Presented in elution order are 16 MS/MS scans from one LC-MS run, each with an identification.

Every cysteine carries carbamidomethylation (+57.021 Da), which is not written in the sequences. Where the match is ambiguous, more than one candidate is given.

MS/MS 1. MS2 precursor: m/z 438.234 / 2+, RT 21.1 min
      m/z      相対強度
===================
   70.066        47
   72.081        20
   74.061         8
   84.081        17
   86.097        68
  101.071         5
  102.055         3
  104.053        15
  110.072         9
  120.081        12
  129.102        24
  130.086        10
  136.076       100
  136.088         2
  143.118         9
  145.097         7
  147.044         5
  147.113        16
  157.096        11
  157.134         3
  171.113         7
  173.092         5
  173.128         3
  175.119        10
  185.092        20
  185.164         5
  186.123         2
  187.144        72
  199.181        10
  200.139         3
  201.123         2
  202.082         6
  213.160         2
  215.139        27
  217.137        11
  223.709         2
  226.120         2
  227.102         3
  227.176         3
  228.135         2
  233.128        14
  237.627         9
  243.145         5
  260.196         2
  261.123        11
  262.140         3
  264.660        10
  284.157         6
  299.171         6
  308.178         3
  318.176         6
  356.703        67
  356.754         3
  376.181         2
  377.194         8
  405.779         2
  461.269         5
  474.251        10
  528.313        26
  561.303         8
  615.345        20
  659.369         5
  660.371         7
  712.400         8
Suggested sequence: YPSPLNGK - 0.99
Formula: C40H62N10O12 | Source protein: cellulase (PSYICH_LOCUS15392, A0A9P0DB15) | Stretches of unproven order: P4-L5, N6-G7
Matched peaks: 136.076 imm. Y, 86.097 imm. L/I, 356.703 y7 2+, 70.066 imm. P, 528.313 y5, 129.102 y1-H2O, 185.092 int(PS), 615.345 y6, 84.081 imm. K-NH3, 147.113 y1, 233.128 a2, 261.123 b2, 157.096 int(PS-CO), 130.086 y1-NH3, 264.660 y5 2+, 712.400 y7, 299.171 y6-H2O 2+, 318.176 y3, 200.139 int(LN-CO), 308.178 y6 2+, 186.123 y2-H2O, 228.135 int(LN)

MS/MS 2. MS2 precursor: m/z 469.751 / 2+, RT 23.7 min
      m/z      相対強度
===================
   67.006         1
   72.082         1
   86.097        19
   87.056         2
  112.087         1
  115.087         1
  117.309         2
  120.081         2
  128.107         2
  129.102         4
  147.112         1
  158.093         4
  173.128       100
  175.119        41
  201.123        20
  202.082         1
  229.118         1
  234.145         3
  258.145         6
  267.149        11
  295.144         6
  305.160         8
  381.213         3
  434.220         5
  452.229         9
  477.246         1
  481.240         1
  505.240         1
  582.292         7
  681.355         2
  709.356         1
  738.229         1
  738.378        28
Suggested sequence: SIGVSNFSK - 0.99
Formula: C41H67N11O14 | Source protein: NADP-dependent oxidoreductase domain-containing protein (PSYICH_LOCUS1266, A0A9P0CCY1) | Stretches of unproven order: S1-I2, S5-N6
Matched peaks: 173.128 a2, 738.378 y7, 201.123 b2, 86.097 imm. L/I, 582.292 y5, 258.145 b3, 129.102 y1-H2O, 234.145 y2, 381.213 y3, 681.355 y6, 120.081 imm. F, 87.056 imm. N, 147.112 y1, 72.082 imm. V, 202.082 int(SN), 477.246 y4-H2O

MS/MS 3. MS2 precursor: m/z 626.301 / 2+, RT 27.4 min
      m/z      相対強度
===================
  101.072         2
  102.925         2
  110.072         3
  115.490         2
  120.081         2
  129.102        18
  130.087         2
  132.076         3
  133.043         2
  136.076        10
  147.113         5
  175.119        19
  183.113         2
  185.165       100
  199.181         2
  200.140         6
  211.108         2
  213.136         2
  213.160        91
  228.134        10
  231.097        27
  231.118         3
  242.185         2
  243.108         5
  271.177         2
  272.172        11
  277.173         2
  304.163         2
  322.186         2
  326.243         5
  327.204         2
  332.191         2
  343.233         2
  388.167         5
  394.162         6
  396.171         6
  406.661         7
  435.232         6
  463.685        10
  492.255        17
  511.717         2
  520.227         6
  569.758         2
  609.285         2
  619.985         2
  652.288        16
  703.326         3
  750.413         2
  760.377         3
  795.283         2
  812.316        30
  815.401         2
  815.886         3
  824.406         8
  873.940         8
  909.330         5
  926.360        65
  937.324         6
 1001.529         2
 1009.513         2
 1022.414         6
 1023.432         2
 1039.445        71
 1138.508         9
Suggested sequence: IVINCCGPYR - 0.99
Formula: C53H86N16O15S2 | Source protein: Saccharopine dehydrogenase NADP binding domain-containing protein (PSYICH_LOCUS12956, A0A9P0D3T0) | Stretches of unproven order: P8-Y9
Matched peaks: 185.165 a2, 213.160 b2, 1039.445 y8, 926.360 y7, 812.316 y6, 175.119 y1, 492.255 y4, 652.288 y5, 228.134 int(IN), 463.685 y7 2+, 136.076 imm. Y, 1138.508 y9, 406.661 y6 2+, 520.227 y8 2+, 200.140 int(IN-CO), 1022.414 y8-NH3, 435.232 y3, 326.243 b3, 388.167 int(INC), 909.330 y7-NH3, 511.717 y8-NH3 2+, 569.758 y9 2+, 327.204 int(VIN), 795.283 y6-NH3, 133.043 imm. C(cam)

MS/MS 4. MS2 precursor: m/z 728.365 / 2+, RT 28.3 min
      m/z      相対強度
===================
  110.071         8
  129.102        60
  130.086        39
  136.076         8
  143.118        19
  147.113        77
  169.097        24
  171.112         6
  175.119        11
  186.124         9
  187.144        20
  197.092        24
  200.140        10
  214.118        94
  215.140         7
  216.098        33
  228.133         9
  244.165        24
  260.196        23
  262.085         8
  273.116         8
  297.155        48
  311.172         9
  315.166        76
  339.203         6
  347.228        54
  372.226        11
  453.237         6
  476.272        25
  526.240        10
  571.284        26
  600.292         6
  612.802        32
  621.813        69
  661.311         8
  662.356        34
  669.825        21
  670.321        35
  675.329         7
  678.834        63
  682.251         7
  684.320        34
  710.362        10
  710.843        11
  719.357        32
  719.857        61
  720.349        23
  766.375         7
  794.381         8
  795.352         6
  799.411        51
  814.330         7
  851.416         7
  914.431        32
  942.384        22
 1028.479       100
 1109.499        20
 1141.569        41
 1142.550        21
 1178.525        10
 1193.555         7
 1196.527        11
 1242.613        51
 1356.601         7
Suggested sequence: VNTLNDHWESLK - 0.99
Formula: C64H98N18O21 | Source protein: Spectrin alpha chain (PSYICH_LOCUS6512, A0A9P0G8J2) | Stretches of unproven order: none
Matched peaks: 1028.479 y8, 214.118 b2, 147.113 y1, 315.166 b3, 621.813 y10 2+, 678.834 y11 2+, 719.857 prec-NH3 2+, 129.102 y1-H2O, 347.228 y3, 799.411 y6, 1242.613 y10, 297.155 b3-H2O, 1141.569 y9, 130.086 y1-NH3, 670.321 y11-NH3 2+, 662.356 y5, 216.098 int(NT), 914.431 y7, 719.357 prec-H2O 2+, 612.802 y10-H2O 2+, 571.284 y9 2+, 476.272 y4, 197.092 b2-NH3, 260.196 y2, 669.825 y11-H2O 2+, 1109.499 b9, 187.144 int(TL-CO), 1196.527 b10, 1178.525 b10-H2O, 200.140 int(LN-CO), 228.133 int(LN), 186.124 a2, 794.381 b7, 110.071 imm. H, 215.140 int(TL)

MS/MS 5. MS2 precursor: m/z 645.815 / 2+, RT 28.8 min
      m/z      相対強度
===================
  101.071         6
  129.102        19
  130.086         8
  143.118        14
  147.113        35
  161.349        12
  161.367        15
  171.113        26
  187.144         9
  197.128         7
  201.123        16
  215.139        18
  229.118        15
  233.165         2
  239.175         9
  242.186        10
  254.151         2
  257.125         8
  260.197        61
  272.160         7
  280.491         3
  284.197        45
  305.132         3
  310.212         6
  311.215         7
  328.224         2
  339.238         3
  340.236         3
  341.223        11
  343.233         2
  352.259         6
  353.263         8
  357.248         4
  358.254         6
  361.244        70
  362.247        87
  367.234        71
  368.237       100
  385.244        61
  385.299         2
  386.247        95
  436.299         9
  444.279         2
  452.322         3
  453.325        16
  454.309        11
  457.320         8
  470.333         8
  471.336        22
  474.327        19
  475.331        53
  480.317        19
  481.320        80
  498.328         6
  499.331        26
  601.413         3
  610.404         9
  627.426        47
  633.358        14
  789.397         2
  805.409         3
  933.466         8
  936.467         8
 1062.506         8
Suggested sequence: VEEGAGDPEFIK - 0.90
Formula: C57H87N13O21 | Source protein: Troponin T (PSYICH_LOCUS3557, A0A9P0CMD6) | Stretches of unproven order: V1-E2, G4-A5, G6-D7, P8-F10
Matched peaks: 260.197 y2, 147.113 y1, 129.102 y1-H2O, 201.123 a2, 229.118 b2, 633.358 y5, 242.186 y2-H2O, 130.086 y1-NH3, 1062.506 y10, 933.466 y9, 805.409 y7

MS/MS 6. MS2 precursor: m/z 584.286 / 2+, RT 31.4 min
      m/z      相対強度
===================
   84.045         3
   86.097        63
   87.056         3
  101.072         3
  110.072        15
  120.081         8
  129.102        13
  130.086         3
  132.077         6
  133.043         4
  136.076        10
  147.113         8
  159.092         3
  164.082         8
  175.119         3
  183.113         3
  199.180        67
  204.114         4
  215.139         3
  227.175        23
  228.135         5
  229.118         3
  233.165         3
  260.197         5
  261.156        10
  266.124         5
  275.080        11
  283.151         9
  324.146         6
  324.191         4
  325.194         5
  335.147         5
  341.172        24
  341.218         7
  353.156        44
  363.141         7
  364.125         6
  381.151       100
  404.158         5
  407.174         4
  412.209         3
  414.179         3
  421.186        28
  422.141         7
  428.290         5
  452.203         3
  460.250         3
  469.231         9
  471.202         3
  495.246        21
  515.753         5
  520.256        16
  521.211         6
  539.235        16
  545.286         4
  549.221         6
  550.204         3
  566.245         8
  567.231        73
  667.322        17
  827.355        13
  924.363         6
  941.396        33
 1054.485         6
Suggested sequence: LLNCFVCNK - 0.99
Formula: C50H82N14O14S2 | Source protein: C2H2-type domain-containing protein (PSYICH_LOCUS9423, A0A9P0CY45) | Stretches of unproven order: none
Matched peaks: 199.180 a2, 86.097 imm. L/I, 941.396 y7, 421.186 y3, 227.175 b2, 667.322 y5, 520.256 y4, 827.355 y6, 129.102 y1-H2O, 261.156 y2, 120.081 imm. F, 147.113 y1, 341.218 b3, 1054.485 y8, 924.363 y7-NH3, 404.158 y3-NH3, 407.174 int(CFV), 133.043 imm. C(cam), 324.191 b3-NH3, 414.179 y6 2+, 87.056 imm. N, 471.202 y7 2+, 130.086 y1-NH3

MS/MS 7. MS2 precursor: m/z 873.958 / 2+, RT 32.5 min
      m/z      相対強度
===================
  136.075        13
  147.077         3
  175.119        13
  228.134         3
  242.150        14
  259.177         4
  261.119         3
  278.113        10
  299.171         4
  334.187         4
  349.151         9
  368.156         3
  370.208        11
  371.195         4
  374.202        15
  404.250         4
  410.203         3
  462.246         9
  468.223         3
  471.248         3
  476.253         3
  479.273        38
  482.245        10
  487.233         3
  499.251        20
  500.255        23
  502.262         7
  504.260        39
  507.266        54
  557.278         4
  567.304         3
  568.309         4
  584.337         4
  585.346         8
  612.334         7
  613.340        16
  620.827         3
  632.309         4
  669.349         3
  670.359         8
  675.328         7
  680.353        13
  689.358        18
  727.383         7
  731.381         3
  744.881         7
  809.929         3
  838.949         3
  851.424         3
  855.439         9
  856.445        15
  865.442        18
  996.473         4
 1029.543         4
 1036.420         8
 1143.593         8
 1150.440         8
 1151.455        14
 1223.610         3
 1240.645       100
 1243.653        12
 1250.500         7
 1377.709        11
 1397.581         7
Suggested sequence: AGLQHPNGQLNIPTMR - 0.99
Formula: C74H123N25O22S | Source protein: Uncharacterized protein (PSYICH_LOCUS75, A0A9P0G6J4) | Stretches of unproven order: A1-G2, G8-L10, N11-I12, P13-M15
Matched peaks: 1240.645 y11, 507.266 b5, 504.260 y4, 479.273 a5, 500.255 b10-NH3 2+, 865.442 prec-NH3 2+, 689.358 y12 2+, 242.150 b3, 175.119 y1, 680.353 y12-H2O 2+, 1243.653 b12, 1377.709 y12, 370.208 b4, 1143.593 y10, 299.171 int(GLQ), 557.278 b11-NH3 2+, 1029.543 y9, 731.381 y6, 620.827 y11 2+, 809.929 y14 2+, 228.134 int(LN), 487.233 y4-NH3, 1223.610 y11-NH3

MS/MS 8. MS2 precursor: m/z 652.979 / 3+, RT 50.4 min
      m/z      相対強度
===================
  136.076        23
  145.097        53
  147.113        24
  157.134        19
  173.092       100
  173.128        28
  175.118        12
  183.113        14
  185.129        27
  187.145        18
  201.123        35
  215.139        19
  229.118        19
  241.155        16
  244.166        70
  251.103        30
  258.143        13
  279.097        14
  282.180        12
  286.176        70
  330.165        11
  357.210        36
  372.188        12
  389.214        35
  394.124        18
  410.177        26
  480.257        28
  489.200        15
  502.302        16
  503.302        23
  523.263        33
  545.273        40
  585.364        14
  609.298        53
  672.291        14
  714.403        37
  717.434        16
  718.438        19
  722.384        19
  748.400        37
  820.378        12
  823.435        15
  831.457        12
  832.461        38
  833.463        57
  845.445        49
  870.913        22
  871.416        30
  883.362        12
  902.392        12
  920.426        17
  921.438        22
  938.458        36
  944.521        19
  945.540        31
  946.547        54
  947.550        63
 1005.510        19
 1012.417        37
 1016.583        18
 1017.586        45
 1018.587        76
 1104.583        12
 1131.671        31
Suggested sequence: NKGDQEFTVDTLEASFR - 0.90
Formula: C84H129N23O31 | Source protein: Translocon-associated protein subunit alpha (PSYICH_LOCUS10644, A0A9P0GBL5) | Stretches of unproven order: N1-E6, A14-F16
Matched peaks: 609.298 y5, 938.458 y8, 480.257 y4, 410.177 b7 2+, 921.438 y8-NH3, 722.384 y6, 920.426 b8, 823.435 y7, 672.291 b6, 820.378 y14-H2O 2+, 175.118 y1, 902.392 b8-H2O

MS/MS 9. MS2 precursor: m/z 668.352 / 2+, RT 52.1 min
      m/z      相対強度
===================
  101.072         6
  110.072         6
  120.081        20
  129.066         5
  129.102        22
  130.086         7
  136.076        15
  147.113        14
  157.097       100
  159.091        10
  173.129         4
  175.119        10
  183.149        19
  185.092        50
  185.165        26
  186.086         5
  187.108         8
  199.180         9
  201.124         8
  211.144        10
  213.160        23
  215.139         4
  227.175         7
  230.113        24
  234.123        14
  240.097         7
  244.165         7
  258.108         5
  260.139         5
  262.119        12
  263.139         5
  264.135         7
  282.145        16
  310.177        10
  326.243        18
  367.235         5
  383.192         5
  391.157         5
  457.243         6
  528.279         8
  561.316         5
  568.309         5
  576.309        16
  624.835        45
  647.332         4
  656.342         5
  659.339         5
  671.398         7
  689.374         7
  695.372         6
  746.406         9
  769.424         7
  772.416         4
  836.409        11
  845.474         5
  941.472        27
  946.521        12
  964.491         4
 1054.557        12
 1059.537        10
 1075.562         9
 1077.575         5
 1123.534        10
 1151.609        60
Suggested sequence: SPPIGDLQAFYK - 0.99
Formula: C63H94N14O18 | Source protein: Probable arginine--tRNA ligase, cytoplasmic (PSYICH_LOCUS12745, A0A9P0D8P0) | Stretches of unproven order: G5-D6
Matched peaks: 157.097 a2, 1151.609 y10, 185.092 b2, 624.835 y11 2+, 941.472 y8, 129.102 y1-H2O, 120.081 imm. F, 183.149 int(PI-CO), 282.145 b3, 576.309 y10 2+, 136.076 imm. Y, 147.113 y1, 1054.557 y9, 211.144 int(PI), 310.177 y2, 528.279 y4, 769.424 y6, 264.135 b3-H2O, 130.086 y1-NH3, 101.072 imm. Q, 457.243 y3, 383.192 int(PIGD), 659.339 prec-H2O 2+, 656.342 y5

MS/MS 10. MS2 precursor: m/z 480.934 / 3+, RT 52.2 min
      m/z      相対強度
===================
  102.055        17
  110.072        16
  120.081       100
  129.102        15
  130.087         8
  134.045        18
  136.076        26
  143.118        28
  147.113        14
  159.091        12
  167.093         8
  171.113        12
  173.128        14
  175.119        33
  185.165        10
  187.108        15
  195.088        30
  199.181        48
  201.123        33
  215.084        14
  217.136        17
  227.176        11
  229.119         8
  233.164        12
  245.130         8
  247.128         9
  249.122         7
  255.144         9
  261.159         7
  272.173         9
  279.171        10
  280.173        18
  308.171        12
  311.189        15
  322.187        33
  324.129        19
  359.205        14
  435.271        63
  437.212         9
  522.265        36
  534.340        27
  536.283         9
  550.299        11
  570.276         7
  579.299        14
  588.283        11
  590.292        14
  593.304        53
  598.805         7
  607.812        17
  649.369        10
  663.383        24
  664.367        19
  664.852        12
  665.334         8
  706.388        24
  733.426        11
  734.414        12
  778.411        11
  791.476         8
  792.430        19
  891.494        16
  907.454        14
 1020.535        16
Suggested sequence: LLGHEVEEVLFR - 0.99
Formula: C66H105N17O19 | Source protein: DNA helicase (PSYICH_LOCUS12011, A0A9P0D4X0) | Stretches of unproven order: none
Matched peaks: 120.081 imm. F, 435.271 y3, 199.181 a2, 201.123 int(EV-CO), 175.119 y1, 322.187 y2, 195.088 int(GH), 143.118 int(LG-CO), 534.340 y4, 663.383 y5, 324.129 int(GHE), 792.430 y6, 102.055 imm. E, 607.812 y10 2+, 891.494 y7, 110.072 imm. H, 1020.535 y8, 907.454 b8, 579.299 y9 2+, 171.113 int(LG), 308.171 int(LGH), 233.164 int(LF-CO), 550.299 b5, 778.411 b7, 227.176 b2, 649.369 b6, 437.212 int(LGHE), 167.093 int(GH-CO), 229.119 int(EV), 598.805 y10-H2O 2+, 261.159 int(LF)

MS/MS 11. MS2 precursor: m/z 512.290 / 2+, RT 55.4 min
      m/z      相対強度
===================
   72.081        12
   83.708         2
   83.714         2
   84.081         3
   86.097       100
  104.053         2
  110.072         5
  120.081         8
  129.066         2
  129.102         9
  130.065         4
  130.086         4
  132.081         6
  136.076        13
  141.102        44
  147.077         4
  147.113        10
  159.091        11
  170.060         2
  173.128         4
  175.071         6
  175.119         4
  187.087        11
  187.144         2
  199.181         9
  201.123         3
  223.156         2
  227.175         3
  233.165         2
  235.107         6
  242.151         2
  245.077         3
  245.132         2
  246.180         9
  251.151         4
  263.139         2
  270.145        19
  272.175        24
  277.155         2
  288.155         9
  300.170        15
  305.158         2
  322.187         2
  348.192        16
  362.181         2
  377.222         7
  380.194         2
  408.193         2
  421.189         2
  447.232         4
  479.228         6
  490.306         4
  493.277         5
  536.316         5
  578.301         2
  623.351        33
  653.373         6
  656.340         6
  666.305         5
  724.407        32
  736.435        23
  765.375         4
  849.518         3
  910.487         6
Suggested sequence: LWAYLMVK - 0.99
Formula: C51H78N10O10S | Source protein: Inter-alpha-trypsin inhibitor heavy chain H4-like (PSYICH_LOCUS13579, A0A9P0D302) | Stretches of unproven order: none
Matched peaks: 86.097 imm. L/I, 724.407 y6, 272.175 a2, 348.192 int(AYL), 300.170 b2, 136.076 imm. Y, 72.081 imm. V, 159.091 imm. W, 147.113 y1, 129.102 y1-H2O, 246.180 y2, 377.222 y3, 235.107 int(AY), 910.487 y7, 653.373 y5, 490.306 y4, 130.086 y1-NH3, 447.232 y7-NH3 2+, 84.081 imm. K-NH3, 245.132 int(LM), 421.189 int(WAY), 104.053 imm. M, 277.155 int(YL), 408.193 int(YLM)

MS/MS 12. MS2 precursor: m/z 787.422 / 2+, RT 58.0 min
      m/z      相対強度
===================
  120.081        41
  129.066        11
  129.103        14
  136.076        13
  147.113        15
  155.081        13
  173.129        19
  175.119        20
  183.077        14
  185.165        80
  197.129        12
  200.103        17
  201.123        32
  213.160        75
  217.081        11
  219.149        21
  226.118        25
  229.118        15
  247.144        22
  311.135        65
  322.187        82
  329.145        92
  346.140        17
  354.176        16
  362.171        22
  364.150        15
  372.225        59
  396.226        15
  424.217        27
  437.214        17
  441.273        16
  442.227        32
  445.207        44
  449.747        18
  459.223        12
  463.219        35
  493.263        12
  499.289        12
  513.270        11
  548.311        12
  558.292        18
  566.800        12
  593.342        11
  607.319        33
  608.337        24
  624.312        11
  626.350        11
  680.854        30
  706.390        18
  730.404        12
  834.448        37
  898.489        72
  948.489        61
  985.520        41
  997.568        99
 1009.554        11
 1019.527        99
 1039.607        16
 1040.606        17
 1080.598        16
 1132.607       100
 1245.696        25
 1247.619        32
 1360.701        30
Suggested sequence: EAQILANGAVGIDFR - 0.99
Formula: C69H112N20O22 | Source protein: Zasp-like motif domain-containing protein (PSYICH_LOCUS12608, A0A9P0GDG0) | Stretches of unproven order: E1-Q3, G8-A9, G11-I12
Matched peaks: 1132.607 y11, 1019.527 y10, 329.145 b3, 322.187 y2, 311.135 b3-H2O, 948.489 y9, 120.081 imm. F, 834.448 y8, 607.319 y5, 201.123 int(ID-CO), 442.227 b4, 424.217 b4-H2O, 1245.696 y12, 608.337 b6-H2O, 175.119 y1, 558.292 y11-NH3 2+, 706.390 y6, 437.214 y3, 200.103 int(AQ), 229.118 int(ID), 183.077 b2-H2O, 626.350 b6, 129.066 int(GA)
Looks chimeric with: VFDTIPLAASSVPGAK [z=2] - 147.113 y1, 247.144 b2, 362.171 b3, 372.225 y4, 463.219 b4, 997.568 y11

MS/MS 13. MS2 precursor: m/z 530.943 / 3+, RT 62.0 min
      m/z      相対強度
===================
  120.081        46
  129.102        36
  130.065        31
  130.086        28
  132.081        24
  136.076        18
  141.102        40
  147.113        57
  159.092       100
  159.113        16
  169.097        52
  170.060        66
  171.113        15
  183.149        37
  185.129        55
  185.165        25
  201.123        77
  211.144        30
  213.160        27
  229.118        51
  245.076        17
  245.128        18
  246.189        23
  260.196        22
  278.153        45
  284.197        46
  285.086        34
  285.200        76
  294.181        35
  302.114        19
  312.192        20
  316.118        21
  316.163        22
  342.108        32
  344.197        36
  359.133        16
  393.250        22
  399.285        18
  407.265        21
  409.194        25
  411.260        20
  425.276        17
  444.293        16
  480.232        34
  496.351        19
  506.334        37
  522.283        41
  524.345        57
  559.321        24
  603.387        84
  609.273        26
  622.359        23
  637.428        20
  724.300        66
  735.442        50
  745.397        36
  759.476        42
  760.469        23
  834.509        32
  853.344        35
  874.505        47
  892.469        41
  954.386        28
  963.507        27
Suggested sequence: LPLTVLTEDEAMMK - 0.98
Formula: C69H119N15O23S2 | Source protein: Uncharacterized protein (PSYICH_LOCUS10269, A0A9P0D2E7) | Stretches of unproven order: L1-P2, L3-T4
Matched peaks: 724.300 y6, 524.345 b5, 147.113 y1, 278.153 y2, 183.149 a2, 506.334 b5-H2O, 129.102 y1-H2O, 853.344 y7, 294.181 int(PLT-H2O), 480.232 y4, 211.144 b2, 954.386 y8, 130.086 y1-NH3, 609.273 y5, 409.194 y3, 407.265 b4-H2O, 411.260 int(PLTV), 312.192 int(PLT), 637.428 b6, 496.351 a5, 425.276 b4
Looks chimeric with: WDGVPFVLK [z=2] - 260.196 y2, 302.114 b2, 359.133 b3, 603.387 y5, 759.476 y7, 874.505 y8

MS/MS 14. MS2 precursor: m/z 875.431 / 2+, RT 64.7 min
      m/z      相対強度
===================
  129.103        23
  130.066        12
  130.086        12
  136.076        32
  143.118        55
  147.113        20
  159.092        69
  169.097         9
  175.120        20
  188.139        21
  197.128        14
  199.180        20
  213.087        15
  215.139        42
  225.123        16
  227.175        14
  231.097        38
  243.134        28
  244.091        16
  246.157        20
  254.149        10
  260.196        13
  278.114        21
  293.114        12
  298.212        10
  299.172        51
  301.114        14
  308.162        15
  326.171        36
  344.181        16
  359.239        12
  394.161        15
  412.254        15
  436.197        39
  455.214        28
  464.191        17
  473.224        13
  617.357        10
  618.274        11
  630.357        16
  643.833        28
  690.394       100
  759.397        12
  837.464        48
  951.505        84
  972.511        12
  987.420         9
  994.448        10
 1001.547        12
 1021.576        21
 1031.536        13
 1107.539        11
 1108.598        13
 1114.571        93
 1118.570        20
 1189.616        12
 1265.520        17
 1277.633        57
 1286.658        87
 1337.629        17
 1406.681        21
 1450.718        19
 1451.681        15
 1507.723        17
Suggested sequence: YGGWPASGEIDILESR - 0.90
Formula: C78H116N20O26 | Source protein: GH16 domain-containing protein (PSYICH_LOCUS6312, A0A9P0CUN4) | Stretches of unproven order: Y1-G3, G8-D11, I12-S15
Matched peaks: 1286.658 y12, 159.092 imm. W, 436.197 a4, 136.076 imm. Y, 643.833 y12 2+, 278.114 b3, 175.120 y1, 1118.570 y10, 464.191 b4, 1031.536 y9, 1189.616 y11, 617.357 y5

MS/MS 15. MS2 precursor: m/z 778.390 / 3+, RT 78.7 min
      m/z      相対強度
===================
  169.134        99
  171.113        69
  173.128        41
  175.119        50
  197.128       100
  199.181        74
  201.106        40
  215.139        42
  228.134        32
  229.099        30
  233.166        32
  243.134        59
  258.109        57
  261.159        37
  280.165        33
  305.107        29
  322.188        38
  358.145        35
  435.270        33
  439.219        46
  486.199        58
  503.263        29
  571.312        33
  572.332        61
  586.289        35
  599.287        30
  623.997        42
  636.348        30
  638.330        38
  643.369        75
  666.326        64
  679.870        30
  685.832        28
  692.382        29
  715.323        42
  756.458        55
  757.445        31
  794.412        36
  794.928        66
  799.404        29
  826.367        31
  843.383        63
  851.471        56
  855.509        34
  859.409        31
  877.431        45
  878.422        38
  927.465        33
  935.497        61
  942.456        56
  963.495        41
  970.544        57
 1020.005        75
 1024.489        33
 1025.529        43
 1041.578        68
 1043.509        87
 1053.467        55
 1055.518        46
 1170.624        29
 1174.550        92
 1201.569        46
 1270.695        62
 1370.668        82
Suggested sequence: AVFGAGYPSLPVMTVQEFYEK - 0.99
Formula: C110H161N23O31S | Source protein: Immunoglobulin-binding protein 1 (PSYICH_LOCUS6119, A0A9P0CRM7) | Stretches of unproven order: A1-V2, F3-G6, P8-L10, P11-V12, Y19-K21
Matched peaks: 1174.550 y9, 1043.509 y8, 1370.668 y11, 171.113 b2, 666.326 b7, 843.383 y6, 935.497 a10, 942.456 y7, 439.219 y3, 715.323 y5, 963.495 b10, 638.330 a7, 586.289 y4, 826.367 y6-NH3, 503.263 b6, 685.832 y11 2+

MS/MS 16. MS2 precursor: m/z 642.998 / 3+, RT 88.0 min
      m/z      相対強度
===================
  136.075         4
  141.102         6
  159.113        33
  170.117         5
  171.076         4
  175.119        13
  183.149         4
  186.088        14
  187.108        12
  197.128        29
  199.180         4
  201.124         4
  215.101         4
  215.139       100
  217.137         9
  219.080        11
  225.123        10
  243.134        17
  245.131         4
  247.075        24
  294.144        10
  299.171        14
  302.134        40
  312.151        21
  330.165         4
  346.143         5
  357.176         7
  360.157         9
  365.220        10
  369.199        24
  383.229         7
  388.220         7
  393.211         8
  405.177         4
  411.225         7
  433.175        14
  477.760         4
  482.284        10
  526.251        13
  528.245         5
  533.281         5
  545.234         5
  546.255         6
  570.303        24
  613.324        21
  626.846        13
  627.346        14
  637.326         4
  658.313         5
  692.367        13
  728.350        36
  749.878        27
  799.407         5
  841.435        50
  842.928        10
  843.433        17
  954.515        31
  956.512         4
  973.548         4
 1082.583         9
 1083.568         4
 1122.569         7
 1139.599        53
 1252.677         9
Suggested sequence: EISVDMIGQILDMLGHR - 0.99
Formula: C82H139N23O26S2 | Source protein: EF-hand domain-containing protein (PSYICH_LOCUS10773, A0A9P0D503) | Stretches of unproven order: E1-I2, G15-H16
Matched peaks: 215.139 a2, 1139.599 y10, 841.435 y7, 302.134 int(SVD), 728.350 y6, 159.113 int(SV-CO), 954.515 y8, 749.878 y13 2+, 570.303 y10 2+, 369.199 y3, 247.075 int(DM), 613.324 y5, 843.433 y15 2+ M+1, 243.134 b2, 299.171 int(IGQ), 627.346 y11 2+ M+1, 186.088 int(GQ), 433.175 int(SVDM), 526.251 b5-H2O, 175.119 y1, 626.846 y11 2+, 692.367 y12 2+, 187.108 int(SV), 219.080 int(DM-CO), 225.123 b2-H2O, 842.928 y15 2+, 482.284 y4, 217.137 int(MI-CO), 360.157 int(DMI), 1082.583 y9, 1252.677 y11, 411.225 b4-H2O, 1122.569 y10-NH3, 533.281 y9-NH3 2+, 799.407 y14 2+, 346.143 int(VDM), 201.124 int(IS), 477.760 y8 2+, 330.165 b3, 245.131 int(MI), 637.326 prec-NH3 3+, 215.101 int(VD)

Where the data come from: Taxon: Psylliodes chrysocephalus. Sample conditions: material: whole body, adult females (pool of 4). Protease for the digest: trypsin. Run on Q Exactive, fragmented with HCD.